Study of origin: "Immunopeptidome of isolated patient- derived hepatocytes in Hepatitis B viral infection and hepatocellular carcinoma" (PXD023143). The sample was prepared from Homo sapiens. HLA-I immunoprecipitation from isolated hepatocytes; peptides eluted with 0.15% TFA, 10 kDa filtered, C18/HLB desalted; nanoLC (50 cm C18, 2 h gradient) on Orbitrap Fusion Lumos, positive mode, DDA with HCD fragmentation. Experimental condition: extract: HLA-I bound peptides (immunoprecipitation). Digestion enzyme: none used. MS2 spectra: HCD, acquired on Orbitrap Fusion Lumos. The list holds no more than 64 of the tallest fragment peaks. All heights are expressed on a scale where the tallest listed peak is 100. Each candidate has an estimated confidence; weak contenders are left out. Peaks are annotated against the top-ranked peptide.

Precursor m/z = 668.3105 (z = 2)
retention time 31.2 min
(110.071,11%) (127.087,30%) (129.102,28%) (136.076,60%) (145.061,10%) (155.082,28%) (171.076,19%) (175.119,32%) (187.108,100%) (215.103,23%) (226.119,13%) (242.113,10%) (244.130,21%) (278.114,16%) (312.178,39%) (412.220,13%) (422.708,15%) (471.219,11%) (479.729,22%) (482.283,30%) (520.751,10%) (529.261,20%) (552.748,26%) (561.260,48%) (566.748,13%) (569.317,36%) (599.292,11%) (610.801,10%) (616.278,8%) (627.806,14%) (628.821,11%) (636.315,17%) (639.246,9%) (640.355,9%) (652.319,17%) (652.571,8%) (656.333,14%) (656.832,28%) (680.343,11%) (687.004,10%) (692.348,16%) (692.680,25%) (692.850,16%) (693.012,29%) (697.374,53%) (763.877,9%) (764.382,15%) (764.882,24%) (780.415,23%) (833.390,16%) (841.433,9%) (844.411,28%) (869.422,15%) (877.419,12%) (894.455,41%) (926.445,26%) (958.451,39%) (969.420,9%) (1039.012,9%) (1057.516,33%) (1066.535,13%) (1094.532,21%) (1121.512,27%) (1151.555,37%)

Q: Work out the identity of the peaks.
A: {"110.07": "imm H", "136.08": "imm Y", "145.06": "int. SG", "175.12": "y1", "187.11": "a2", "215.10": "b2", "278.11": "int. YN", "312.18": "y2", "422.71": "y7^2+", "471.22": "y8-NH3^2+", "479.73": "y8^2+", "482.28": "y4", "529.26": "y9-CH4SO^2+", "552.75": "y9-NH3^2+", "561.26": "y9^2+", "569.32": "y5", "610.80": "y10^2+", "639.25": "b5", "680.34": "y6-NH3", "697.37": "y6", "780.42": "y7-CH4SO", "844.41": "y7", "894.46": "y8-CH4SO", "958.45": "y8", "1057.52": "y9-CH4SO", "1121.51": "y9"}

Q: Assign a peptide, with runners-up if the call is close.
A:
* DVYNM[+15.9949]QSGIHR: very strong

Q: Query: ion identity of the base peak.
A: Ion a2 is the peak at m/z 187.108: the first 2 residues (DV), charge 1+, minus CO.